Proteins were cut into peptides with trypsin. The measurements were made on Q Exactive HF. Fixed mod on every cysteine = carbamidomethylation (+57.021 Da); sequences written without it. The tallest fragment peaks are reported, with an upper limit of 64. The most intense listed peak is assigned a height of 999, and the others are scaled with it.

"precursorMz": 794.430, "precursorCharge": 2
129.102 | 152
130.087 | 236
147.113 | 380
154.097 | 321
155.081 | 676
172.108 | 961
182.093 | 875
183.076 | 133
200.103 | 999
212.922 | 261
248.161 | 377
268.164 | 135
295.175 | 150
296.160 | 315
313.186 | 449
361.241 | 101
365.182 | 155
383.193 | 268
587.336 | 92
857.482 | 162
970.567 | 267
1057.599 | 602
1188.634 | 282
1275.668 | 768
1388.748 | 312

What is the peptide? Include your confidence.
QAISMSINRPEITK
Probability: 0.99
Other contenders: none

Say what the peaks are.
129.102,y1-H2O
130.087,y1-NH3
147.113,y1
172.108,a2
182.093,b2-H2O
183.076,b2-NH3
200.103,b2
248.161,y2
295.175,b3-H2O
296.160,b3-NH3
313.186,b3
361.241,y3
383.193,b4-NH3
587.336,y5
857.482,y7
970.567,y8
1057.599,y9
1188.634,y10
1275.668,y11
1388.748,y12

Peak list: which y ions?
y1, y2, y3, y5, y7, y8, y9, y10, y11 and y12.

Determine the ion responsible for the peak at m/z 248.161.
The signal at m/z 248.161 corresponds to y2, namely the last 2 residues (TK), charge 1+.